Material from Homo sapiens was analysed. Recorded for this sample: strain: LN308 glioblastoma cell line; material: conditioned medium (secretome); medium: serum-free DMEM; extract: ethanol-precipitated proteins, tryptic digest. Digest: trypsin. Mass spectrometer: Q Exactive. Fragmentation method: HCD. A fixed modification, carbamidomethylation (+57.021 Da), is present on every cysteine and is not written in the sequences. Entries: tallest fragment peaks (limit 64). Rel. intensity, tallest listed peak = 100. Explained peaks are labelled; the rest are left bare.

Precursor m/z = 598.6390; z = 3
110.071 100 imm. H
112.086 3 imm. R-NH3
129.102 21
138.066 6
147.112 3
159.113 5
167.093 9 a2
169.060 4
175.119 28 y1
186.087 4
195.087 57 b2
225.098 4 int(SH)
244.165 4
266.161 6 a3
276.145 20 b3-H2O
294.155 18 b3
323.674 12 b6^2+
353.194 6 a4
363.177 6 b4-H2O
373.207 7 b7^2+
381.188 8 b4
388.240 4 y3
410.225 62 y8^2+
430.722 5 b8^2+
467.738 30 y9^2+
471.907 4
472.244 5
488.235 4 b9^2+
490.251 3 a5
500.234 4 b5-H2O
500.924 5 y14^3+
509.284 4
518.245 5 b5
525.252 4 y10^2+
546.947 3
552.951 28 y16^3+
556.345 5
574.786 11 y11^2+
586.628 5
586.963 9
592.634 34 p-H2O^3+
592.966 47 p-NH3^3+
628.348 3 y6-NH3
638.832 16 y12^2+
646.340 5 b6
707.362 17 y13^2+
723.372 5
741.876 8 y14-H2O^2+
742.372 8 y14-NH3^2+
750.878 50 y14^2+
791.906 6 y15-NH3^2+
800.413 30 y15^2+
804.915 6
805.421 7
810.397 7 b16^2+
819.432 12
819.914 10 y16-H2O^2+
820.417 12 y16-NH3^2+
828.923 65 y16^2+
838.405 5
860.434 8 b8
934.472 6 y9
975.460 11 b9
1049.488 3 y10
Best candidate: HGVSHKVDDSSGSIGRR
Est. probability: 0.99
Elemental formula: C72H120N28O26
Share of listed intensity explained: 87%
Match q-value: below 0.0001
Precursor neutral mass: 1792.895 Da